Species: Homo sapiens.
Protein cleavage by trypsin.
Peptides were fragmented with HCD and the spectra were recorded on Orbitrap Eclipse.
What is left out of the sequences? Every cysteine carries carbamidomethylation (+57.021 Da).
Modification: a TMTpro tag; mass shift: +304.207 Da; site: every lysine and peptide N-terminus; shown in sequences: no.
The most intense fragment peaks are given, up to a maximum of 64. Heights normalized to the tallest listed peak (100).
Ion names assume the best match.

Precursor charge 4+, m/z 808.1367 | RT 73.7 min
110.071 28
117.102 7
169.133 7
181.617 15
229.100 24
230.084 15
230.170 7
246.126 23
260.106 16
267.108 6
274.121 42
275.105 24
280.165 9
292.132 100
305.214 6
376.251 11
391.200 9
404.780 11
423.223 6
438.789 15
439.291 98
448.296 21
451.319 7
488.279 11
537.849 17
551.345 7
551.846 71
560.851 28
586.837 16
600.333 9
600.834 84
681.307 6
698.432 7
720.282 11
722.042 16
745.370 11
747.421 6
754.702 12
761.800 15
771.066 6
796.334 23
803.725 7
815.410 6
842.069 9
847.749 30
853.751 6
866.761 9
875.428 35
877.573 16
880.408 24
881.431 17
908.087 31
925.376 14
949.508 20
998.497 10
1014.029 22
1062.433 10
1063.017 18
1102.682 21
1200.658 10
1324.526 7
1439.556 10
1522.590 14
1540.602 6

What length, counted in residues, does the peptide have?
It has 22 residues.

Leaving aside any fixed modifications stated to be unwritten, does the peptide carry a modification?
Yes, modified as follows: phosphorylation on S3.

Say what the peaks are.
292.132 = y2 +CL | 391.200 = y3 +V | 376.251 = b1 +A | 404.780 = b2(2+) +K | 488.279 = b3(2+) +S[+79.9663] | 1200.658 = b5 +PQ | 600.834 = b5(2+) | 747.421 = b8(2+) +PPV | 998.497 = b12(2+) | 1063.017 = b13(2+) +E | 754.702 = b14(3+) +H | 803.725 = b15(3+) +F | 842.069 = b16(3+) +D | 880.408 = b17(3+) +D | 274.121 = y2-H2O | 877.573 = b3-H3PO4 | 439.291 = b3-H3PO4(2+) | 1102.682 = b5-H3PO4 | 551.846 = b5-H3PO4(2+) | 698.432 = b8-H3PO4(2+) | 949.508 = b12-H3PO4(2+) | 1014.029 = b13-H3PO4(2+) | 260.106 = int. VC | 267.108 = int. EH | 423.223 = int. PPVE | 681.307 = int. PPVEEE | 110.071 = imm(H) | 305.214 = cleaved tag

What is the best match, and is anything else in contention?
AKS[+79.9663]PQPPVEEEDEHFDDTVVCL
Conf.: near certain, 99%

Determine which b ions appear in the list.
b1, b2, b3, b5, b8, b12, b13, b14, b15, b16 and b17.

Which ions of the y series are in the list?
y2 and y3.

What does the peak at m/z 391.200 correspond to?
You are looking at y3 at m/z 391.200, which corresponds to the last 3 residues (VCL), charge 1+.